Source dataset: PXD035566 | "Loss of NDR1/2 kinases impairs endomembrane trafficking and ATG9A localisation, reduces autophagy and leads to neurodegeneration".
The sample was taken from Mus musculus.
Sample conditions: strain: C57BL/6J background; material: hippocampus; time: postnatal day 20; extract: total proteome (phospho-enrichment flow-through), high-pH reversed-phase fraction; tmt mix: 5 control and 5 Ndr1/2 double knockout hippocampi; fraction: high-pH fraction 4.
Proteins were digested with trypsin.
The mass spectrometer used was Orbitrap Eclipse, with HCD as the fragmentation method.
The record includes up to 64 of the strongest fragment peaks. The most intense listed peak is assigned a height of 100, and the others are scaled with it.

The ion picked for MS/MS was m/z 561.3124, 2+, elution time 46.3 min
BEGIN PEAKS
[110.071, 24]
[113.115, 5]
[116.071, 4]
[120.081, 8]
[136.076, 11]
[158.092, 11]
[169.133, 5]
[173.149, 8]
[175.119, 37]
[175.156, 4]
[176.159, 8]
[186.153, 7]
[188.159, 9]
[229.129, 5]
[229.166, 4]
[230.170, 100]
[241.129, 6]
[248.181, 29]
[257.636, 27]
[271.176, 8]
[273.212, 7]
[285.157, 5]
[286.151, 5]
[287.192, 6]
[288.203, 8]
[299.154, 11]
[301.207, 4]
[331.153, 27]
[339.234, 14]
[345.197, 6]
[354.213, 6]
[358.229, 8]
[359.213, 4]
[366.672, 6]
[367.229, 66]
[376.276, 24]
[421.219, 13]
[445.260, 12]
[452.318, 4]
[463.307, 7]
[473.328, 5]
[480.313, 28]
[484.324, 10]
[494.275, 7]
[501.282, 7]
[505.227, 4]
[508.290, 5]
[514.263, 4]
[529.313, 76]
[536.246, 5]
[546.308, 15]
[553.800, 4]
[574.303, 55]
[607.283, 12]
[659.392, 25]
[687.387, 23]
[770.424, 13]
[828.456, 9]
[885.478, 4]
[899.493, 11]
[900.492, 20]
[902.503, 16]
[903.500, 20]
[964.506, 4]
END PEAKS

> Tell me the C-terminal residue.
It is arginine (R).

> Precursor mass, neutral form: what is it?
1120.610 Da, which is the difference m/z − 1.00728 multiplied by 2.

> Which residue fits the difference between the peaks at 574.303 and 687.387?
Here the gap is 113.084, a match for leucine or isoleucine (L/I) with its residue mass of 113.084.

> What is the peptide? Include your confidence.
[TMT6plex]-GASEIM[Oxidation]LR, 99%

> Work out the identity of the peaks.
230.17 whole tag | 529.31 prec-CH4SO++ | 574.30 b(4) | 175.12 y(1) | 659.39 a(5) | 687.39 b(5) | 546.31 a(4) | 770.42 b(6)-CH4SO | 445.26 b(3) | 158.09 y(1)-NH3 | 484.32 y(4)-CH4SO | 288.20 y(2) | 358.23 b(2) | 271.18 y(2)-NH3 | 287.19 b(1)

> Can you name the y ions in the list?
y1 and y2.

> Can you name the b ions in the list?
b1, b2, b3, b4 and b5.

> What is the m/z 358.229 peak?
The signal at m/z 358.229 is annotated b(2): the first 2 residues (GA), charge 1+.

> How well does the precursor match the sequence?
The deviation from the calculated m/z of 561.3129 is -1.0 ppm.